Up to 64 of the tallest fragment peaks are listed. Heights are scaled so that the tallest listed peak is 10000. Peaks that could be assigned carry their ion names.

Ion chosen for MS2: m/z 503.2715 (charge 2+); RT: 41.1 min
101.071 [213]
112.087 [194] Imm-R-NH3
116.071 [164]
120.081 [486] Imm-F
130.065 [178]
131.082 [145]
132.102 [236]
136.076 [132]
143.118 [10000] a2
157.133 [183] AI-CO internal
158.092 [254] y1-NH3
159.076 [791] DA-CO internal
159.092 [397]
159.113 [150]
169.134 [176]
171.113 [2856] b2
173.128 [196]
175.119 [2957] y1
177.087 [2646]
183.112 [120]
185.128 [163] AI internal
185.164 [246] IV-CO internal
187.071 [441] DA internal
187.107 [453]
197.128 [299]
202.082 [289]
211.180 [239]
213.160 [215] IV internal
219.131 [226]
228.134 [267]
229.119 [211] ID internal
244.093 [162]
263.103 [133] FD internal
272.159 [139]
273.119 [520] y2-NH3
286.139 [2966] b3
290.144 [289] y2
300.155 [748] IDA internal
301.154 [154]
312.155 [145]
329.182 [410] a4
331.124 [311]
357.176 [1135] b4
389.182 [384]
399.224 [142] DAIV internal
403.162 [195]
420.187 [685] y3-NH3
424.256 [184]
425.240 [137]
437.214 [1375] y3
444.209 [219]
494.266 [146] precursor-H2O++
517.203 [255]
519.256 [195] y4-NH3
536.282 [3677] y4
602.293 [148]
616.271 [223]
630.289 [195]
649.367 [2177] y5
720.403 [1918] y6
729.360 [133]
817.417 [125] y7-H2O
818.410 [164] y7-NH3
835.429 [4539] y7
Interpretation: GIDAIVFDR (confident, 99%)
Elemental formula: C45H72N12O14
Mass error: -0.6 ppm

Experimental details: Protease for the digest: trypsin. Precursors were fragmented using HCD; instrument: Q Exactive HF.